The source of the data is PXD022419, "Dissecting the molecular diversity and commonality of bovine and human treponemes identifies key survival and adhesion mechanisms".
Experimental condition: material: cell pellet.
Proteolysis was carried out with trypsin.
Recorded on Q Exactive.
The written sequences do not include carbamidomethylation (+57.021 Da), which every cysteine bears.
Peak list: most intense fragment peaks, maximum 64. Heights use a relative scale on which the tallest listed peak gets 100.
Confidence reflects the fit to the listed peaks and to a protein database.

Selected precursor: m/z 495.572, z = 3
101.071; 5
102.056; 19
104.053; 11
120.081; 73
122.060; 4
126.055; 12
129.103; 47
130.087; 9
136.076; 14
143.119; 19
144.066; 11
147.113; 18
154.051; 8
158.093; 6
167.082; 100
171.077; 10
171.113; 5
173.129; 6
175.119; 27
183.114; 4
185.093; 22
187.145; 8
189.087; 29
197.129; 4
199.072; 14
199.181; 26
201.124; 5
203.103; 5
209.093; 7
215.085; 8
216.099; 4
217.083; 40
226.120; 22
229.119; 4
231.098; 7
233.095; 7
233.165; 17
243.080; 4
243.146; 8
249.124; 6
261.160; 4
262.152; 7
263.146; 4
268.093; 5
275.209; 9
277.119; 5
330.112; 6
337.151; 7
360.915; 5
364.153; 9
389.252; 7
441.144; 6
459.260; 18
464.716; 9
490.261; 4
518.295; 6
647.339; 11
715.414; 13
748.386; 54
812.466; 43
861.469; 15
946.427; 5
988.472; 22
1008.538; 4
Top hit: EMSEFLTEENKK
Assignment confidence: high, 99%
Mods: none; Elemental formula: C63H101N15O24S; Intensity explained: 33%; Backbone bonds with an ion: 8 of 11; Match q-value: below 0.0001
Annotated peaks: 120.081 = immonium F, 748.386 = y6, 129.103 = y1-H2O, 102.056 = a1, 147.113 = y1, 861.469 = y7, 104.053 = immonium M, 647.339 = y5, 275.209 = y2, 130.087 = y1-NH3, 364.153 = internal SEF, 389.252 = y3, 233.095 = a2, 330.112 = b3-H2O, 518.295 = y4, 1008.538 = y8, 243.080 = b2-H2O